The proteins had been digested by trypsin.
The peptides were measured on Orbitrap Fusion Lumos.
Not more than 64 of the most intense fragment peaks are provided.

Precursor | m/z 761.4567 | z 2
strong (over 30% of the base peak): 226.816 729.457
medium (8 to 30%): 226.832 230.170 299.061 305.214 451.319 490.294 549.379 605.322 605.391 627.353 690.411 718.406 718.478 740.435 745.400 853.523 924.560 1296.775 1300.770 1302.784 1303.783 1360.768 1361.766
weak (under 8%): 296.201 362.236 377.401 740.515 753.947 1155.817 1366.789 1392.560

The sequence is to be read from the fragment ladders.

The precursor at m/z 761.4567 with charge 2+ has a neutral mass of 1520.899 Da.

From the N-terminus, the b series, with one proton (1.007) as its origin:
b1 362.236: +361.229 = G with the terminal +304.21
b2 490.294: +128.058 = Q
b3 627.353: +137.059 = H
b4 740.435: +113.082 = L/I
b5 853.523: +113.088 = L/I
b6 924.560: +71.037 = A
The last b ion falls 579.34 short of MH+ minus water, which corresponds to a mass that would fit K(+304.21) + M(+15.99)

The steps fix (+304.21)-GQHLLA<579.34>, where a mass stands for residues that they leave open. I and L are not distinguished.

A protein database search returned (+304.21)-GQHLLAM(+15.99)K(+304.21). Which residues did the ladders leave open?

Gap 579.34 -> M(+15.99)K(+304.21) (579.338)
The peptide's calculated mass is 1520.899 Da.

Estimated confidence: high, 99%
What each peak is: 451.319 (y1); 362.236 (b1); 490.294 (b2); 627.353 (b3); 740.435 (b4); 853.523 (b5); 924.560 (b6); 605.391 (y3-CH4SO); 718.478 (y4-CH4SO); 729.457 (precursor-CH4SO(2+)); 305.214 (whole tag)